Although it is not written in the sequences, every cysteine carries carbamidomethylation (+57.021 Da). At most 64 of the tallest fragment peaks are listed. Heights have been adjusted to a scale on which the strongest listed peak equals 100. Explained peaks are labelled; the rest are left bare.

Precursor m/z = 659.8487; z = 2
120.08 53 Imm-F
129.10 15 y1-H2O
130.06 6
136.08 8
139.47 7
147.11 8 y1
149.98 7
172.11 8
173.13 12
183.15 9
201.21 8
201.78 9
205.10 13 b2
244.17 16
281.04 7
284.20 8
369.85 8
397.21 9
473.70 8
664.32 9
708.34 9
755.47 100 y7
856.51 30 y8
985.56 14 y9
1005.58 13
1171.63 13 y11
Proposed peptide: FGEETPALDVLK
Certainty: secure
Molecular formula: C60H95N13O20
Calculated monoisotopic mass: 1317.6816 Da
Mass error: +0.9 ppm
Share of listed intensity explained: 61%
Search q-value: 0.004
Neutral mass: 1317.683 Da
Cleavage: one end was not made by the enzyme

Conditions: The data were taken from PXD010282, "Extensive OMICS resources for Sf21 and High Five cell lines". Organisms in this study: Spodoptera frugiperda and Trichoplusia ni. Recorded for this sample: strain: High Five; material: cells; extract: tryptic peptides, high pH reversed-phase prefractionated; method: MaxQuant Andromeda peak list, HCD FTMS. The enzyme used for digestion was trypsin. Fragment peaks have been charge-reduced to 1+ wherever their charge could be determined.